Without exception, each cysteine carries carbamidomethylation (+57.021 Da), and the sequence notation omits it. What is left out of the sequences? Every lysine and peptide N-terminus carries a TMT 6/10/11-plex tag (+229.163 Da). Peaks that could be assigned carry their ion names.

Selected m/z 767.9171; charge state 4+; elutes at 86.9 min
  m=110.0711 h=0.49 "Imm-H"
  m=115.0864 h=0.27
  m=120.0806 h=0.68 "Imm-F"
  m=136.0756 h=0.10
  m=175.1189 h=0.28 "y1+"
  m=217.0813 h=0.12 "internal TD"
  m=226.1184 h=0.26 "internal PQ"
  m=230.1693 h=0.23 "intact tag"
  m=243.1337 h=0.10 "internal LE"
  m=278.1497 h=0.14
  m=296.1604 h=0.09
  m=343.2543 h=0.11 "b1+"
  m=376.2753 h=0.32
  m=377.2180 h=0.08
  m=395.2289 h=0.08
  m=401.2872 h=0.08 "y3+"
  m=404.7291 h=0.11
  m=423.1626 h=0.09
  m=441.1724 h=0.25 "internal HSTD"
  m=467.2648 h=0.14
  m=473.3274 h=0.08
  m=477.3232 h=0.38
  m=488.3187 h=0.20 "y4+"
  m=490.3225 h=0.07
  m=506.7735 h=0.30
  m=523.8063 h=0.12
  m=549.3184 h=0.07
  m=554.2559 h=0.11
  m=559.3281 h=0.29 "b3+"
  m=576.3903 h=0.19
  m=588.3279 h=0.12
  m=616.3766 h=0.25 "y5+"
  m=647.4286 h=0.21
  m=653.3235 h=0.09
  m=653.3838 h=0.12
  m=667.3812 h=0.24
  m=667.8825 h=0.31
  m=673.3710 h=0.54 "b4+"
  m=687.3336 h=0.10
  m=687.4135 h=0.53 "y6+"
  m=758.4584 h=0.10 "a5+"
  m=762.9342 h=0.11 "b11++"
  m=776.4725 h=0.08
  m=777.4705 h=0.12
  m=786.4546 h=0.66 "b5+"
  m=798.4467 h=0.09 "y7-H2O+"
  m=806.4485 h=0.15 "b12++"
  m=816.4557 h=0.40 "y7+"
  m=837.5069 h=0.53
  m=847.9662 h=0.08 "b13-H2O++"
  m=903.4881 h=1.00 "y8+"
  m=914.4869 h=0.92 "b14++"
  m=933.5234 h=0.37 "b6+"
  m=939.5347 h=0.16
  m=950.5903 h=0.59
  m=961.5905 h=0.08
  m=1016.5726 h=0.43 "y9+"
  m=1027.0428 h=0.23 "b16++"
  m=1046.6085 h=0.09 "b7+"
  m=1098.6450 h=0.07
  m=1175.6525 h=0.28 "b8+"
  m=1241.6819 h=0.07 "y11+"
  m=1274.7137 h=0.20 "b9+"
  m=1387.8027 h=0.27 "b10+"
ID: LTDNIFLEVLHSTDPQLSEAQSILR [99%]
Molecular formula: C133[13C]4H223N34[15N]O44
Error: +0.0 ppm
Explained intensity: 64%
Bond coverage: 20 of 24
Protein match: Deoxynucleoside triphosphate triphosphohydrolase SAMHD1 (Samhd1, Q60710)
Position in protein: 465-489
Taxon: Mus musculus
Observed mass: 3067.639 Da
Residues the ladder does not order: T2-D3, T13-D14, P15-Q16

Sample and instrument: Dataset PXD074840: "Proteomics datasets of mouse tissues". The origin of the sample is Mus musculus. Tissue-resolved proteome and N-glycoproteome atlas of adult male and female C57BL/6N mice across many tissues. Each tissue was analysed as a TMT 11-plex set of five males and five females plus a pooled reference. Digestion protease: trypsin. How were the spectra acquired? On Orbitrap Exploris 240, using HCD.